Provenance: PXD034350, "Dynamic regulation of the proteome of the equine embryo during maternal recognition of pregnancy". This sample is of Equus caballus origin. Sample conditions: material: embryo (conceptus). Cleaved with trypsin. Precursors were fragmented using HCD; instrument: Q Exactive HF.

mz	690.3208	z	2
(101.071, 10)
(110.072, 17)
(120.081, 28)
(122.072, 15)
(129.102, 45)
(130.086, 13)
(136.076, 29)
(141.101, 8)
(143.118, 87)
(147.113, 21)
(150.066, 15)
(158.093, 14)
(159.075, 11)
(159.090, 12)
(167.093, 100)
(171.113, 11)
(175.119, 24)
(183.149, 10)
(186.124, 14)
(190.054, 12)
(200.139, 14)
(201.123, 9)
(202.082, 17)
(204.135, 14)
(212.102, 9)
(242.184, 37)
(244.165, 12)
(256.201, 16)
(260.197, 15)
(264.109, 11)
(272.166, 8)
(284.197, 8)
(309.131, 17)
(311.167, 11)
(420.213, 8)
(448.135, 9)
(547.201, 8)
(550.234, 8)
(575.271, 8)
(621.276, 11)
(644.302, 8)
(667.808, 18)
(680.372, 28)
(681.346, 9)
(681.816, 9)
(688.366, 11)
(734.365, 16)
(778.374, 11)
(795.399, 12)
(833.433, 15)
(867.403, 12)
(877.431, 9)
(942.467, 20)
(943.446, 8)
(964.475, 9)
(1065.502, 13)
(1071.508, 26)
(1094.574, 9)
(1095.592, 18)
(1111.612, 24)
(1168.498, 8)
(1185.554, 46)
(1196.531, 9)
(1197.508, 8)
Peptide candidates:
  (+57.02)-HNEFDFISGTR (60%)
  H(+57.02)NEFDFISGTR (30%)
Positional isomers that this scan does not fully resolve.
From protein: 3'-phosphoadenosine 5'-phosphosulfate synthase 2 (PAPSS2, A0A3Q2HJZ9)
Species: Equus caballus
Identified fragments (best match): 175.119 [y(1)+], 680.372 [y(6)+], 795.399 [y(7)+], 942.467 [y(8)+], 1071.508 [y(9)+], 1185.554 [y(10)+], 309.131 [b(2)+], 158.093 [y(1)-NH3+], 778.374 [y(7)-NH3+], 167.093 [a(1)+], 110.072 [imm(H)], 120.081 [imm(F)]